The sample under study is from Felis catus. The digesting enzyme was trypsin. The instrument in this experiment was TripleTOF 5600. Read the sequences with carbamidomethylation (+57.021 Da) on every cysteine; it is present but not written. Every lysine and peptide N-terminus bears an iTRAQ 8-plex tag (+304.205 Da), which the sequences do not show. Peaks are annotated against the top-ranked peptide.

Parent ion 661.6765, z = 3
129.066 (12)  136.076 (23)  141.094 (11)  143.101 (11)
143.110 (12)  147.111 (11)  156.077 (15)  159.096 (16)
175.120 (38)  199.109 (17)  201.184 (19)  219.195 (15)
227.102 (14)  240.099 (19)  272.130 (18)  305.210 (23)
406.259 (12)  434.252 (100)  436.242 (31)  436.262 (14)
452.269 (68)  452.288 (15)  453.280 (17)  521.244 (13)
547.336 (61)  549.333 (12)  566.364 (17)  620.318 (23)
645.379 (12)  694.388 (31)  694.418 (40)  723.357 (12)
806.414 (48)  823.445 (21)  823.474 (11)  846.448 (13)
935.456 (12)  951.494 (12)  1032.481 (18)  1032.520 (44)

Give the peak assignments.
175.120	y1
227.102	int. PE
305.210	intact tag
406.259	a1
434.252	b1
521.244	y4
547.336	b2
620.318	y5
694.418	b3
806.414	y7
823.445	b4
935.456	y8
951.494	b5
1032.520	y9

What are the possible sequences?
EIFEQPESVVNTMR (high, 99%)

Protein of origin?
glutamine--fructose-6-phosphate transaminase (isomerizing) (GFPT1, A0ABI7ZBA2), residues 356 to 369.

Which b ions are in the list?
b1, b2, b3, b4 and b5.

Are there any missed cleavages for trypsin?
No site was missed.

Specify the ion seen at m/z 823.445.
The annotation at m/z 823.445 is b4, which stands for the first 4 residues (EIFE), charge 1+.